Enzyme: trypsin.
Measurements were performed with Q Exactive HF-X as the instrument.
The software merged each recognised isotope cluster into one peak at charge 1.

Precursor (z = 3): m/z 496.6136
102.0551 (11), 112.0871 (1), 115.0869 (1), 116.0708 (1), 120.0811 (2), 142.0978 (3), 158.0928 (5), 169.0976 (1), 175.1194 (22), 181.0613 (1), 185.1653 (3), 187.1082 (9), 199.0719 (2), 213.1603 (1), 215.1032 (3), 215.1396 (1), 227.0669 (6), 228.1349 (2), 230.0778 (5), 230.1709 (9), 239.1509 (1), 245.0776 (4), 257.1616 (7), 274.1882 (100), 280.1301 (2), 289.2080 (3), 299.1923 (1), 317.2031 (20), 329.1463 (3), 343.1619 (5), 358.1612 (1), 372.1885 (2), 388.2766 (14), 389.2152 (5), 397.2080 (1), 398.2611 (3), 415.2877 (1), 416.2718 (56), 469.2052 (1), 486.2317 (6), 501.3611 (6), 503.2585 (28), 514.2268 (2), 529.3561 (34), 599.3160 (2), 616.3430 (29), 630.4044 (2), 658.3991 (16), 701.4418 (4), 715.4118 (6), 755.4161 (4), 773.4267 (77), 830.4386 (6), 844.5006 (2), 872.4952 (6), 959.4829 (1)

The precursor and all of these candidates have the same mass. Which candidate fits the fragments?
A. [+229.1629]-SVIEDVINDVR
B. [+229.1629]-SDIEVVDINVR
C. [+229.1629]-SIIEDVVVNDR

Option: A; peptide: [+229.1629]-SVIEDVINDVR. Matched b and y ions by option: 14 for A, 7 for B and 3 for C.

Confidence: firm
Peak assignments: 175.1194 = y1 | 274.1882 = y2 | 389.2152 = y3 | 503.2585 = y4 | 616.3430 = y5 | 715.4118 = y6 | 830.4386 = y7 | 959.4829 = y8 | 317.2031 = b1 | 416.2718 = b2 | 529.3561 = b3 | 658.3991 = b4 | 773.4267 = b5 | 872.4952 = b6 | 158.0928 = y1-NH3 | 257.1616 = y2-NH3 | 372.1885 = y3-NH3 | 486.2317 = y4-NH3 | 599.3160 = y5-NH3 | 398.2611 = b2-H2O | 755.4161 = b5-H2O | 289.2080 = a1 | 388.2766 = a2 | 501.3611 = a3 | 630.4044 = a4 | 844.5006 = a6 | 185.1653 = int. VI-CO | 187.1082 = int. DV-CO | 213.1603 = int. VI | 215.1032 = int. DV | 227.0669 = int. ED-H2O | 228.1349 = int. IN | 230.0778 = int. ND | 245.0776 = int. ED | 329.1463 = int. NDV | 343.1619 = int. IND | 358.1612 = int. IED | 102.0551 = E immonium | 112.0871 = R-NH3 immonium | 230.1709 = cleaved tag